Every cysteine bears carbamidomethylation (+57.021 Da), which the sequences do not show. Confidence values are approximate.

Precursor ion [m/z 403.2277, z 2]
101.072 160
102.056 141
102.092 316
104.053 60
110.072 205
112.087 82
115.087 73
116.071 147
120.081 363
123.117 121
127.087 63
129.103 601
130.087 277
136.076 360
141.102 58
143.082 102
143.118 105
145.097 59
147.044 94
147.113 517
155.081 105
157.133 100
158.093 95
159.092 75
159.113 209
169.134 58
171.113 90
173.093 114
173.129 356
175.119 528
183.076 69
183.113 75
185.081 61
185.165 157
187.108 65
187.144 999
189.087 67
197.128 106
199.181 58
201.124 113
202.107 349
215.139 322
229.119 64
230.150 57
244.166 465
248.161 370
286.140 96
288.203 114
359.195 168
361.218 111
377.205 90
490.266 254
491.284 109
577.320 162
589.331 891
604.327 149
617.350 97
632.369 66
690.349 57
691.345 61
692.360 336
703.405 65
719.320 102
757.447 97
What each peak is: 147.113 = y1 +K; 244.166 = y2 +P; 692.360 = y6; 171.113 = b2 +LG; 129.103 = y1-H2O; 130.087 = y1-NH3; 143.118 = a2; 102.056 = imm E; 136.076 = imm Y
Candidate sequences:
1. LGEVYPK: moderate, 80%
2. another sequence or form: very low, 20%
Neutral mass: 804.441 Da

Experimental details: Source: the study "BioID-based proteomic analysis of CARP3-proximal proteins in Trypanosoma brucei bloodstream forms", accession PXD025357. The sample analysed here came from Trypanosoma brucei. Experimental condition: material: cells; time: bloodstream form. The sample was digested using trypsin. Mass spectrometer: Q Exactive. The software merged each recognised isotope cluster into one peak at charge 1.